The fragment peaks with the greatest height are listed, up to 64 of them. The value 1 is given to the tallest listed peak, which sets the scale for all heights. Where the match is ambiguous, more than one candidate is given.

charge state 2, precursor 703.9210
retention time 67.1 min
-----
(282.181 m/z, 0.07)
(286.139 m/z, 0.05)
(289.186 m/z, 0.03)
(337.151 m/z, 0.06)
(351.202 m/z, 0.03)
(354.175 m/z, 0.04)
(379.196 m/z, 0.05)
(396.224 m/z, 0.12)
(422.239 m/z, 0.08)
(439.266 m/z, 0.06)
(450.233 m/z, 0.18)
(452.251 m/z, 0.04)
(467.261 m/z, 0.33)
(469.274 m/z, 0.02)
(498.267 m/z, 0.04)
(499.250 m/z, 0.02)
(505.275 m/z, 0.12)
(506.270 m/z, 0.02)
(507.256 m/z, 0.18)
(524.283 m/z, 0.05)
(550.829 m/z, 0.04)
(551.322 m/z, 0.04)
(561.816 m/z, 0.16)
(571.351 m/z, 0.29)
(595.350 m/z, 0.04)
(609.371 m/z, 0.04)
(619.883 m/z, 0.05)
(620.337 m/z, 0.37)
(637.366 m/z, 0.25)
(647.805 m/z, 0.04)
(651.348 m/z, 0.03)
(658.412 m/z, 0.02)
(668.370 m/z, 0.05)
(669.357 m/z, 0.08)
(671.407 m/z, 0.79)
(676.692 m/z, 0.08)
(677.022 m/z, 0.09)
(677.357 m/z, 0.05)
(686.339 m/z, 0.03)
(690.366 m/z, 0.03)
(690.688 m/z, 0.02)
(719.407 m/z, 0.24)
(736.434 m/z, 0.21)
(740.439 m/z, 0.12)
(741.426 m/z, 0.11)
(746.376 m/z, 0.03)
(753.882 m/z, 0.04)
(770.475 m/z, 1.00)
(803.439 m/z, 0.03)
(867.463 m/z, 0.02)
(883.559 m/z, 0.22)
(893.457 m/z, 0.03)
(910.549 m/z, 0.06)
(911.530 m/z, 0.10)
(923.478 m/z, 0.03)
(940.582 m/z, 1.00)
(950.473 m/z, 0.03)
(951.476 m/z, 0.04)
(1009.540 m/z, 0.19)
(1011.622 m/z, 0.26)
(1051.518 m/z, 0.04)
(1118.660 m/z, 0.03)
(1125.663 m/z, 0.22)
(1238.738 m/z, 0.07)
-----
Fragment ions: 940.58 y10, 770.48 y8, 671.41 y7, 620.34 b7-NH3, 467.26 b5, 1011.62 y11, 637.37 b7, 719.41 b8-NH3, 1125.66 y12, 883.56 y9, 736.43 b8, 507.26 b6-NH3, 450.23 b5-NH3, 396.22 b4, 1238.74 y13, 282.18 b3, 439.27 a5, 524.28 b6, 379.20 b4-NH3, 609.37 a7, 289.19 y3, 1118.66 b12, 506.27 b6-H2O
Match: PALNAGIVPATIAAK
ID confidence: confident, 99%
Molecular formula: C64H111N17O18
Monoisotopic mass: 1405.8293 Da
Precursor error: -1.3 ppm
Intensity explained: 70%
Order not fixed by the main ion series: P1-A2, P9-I12, A13-K15

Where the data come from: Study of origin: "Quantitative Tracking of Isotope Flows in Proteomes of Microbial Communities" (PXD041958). Recorded for this sample: organism: acid mine drainage microbial community; material: biofilm; time: time point 0; setting: laboratory bioreactor, 40 °C, aerobic. Digest: trypsin. For these measurements the instrument was LTQ Orbitrap Velos and fragmentation was done by CID.